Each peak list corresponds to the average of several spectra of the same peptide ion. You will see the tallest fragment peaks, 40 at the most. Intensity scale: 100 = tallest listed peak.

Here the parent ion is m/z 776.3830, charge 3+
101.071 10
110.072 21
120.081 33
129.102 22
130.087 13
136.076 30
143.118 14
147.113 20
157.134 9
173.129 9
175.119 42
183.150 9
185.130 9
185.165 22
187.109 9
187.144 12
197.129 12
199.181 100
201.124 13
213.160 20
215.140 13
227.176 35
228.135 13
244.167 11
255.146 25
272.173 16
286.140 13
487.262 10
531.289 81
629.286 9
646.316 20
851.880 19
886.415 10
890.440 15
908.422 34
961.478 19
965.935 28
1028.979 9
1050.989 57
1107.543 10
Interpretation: IIGIDLGTTNSC(cam)VAIMDGTTPR, carrying a sodium ion in place of a proton (+21.982 Da) at an undetermined site
Match probability: 0.90
From protein: Chaperone protein DnaK (dnaK, P0A6Y8)
Location: 4-25
Peak annotations:
157.134	int. AI-CO
175.119	y1
185.130	int. AI
199.181	a2
227.176	b2
255.146	y2-NH3
272.173	y2
531.289	y5
629.286	y6-NH3
646.316	y6
890.440	y8
961.478	y9
965.935	y18++
1050.989	y20++

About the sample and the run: The sample under study is from Escherichia coli. Fragment ions were generated by HCD.